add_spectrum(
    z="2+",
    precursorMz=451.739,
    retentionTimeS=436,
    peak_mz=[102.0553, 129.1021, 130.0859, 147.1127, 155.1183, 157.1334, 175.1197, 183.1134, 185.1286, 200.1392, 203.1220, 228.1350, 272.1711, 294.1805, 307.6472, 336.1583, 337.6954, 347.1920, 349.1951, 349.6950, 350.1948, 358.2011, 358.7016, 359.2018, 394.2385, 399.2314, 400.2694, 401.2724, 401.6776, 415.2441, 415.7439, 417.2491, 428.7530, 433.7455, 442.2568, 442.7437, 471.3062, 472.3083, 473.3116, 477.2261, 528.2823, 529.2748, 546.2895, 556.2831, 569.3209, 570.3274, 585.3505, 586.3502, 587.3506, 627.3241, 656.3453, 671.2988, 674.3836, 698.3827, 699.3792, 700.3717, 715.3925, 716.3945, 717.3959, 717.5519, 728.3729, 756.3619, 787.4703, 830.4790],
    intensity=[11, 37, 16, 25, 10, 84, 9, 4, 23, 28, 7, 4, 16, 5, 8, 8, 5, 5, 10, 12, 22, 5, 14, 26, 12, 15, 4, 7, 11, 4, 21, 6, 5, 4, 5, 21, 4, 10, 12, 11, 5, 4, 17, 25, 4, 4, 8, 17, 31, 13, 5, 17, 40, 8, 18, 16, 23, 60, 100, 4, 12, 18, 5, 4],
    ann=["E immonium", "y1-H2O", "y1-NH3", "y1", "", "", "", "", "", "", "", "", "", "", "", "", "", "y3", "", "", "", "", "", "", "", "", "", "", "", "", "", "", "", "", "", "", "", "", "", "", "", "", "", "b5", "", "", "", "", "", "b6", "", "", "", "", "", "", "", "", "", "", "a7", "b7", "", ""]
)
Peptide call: RNIGDAEK (75%)
Neutral mass: 901.463 Da

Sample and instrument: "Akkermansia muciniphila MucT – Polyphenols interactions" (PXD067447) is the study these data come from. The sample comes from Akkermansia muciniphila ATCC BAA-835. The sample: strain: MucT (ATCC BAA-835); material: cells; medium: basal medium; treatment: vehicle control; time: 21 h. The protease used was trypsin. Tandem mass spectra were obtained on Orbitrap Exploris 480 by means of HCD fragmentation.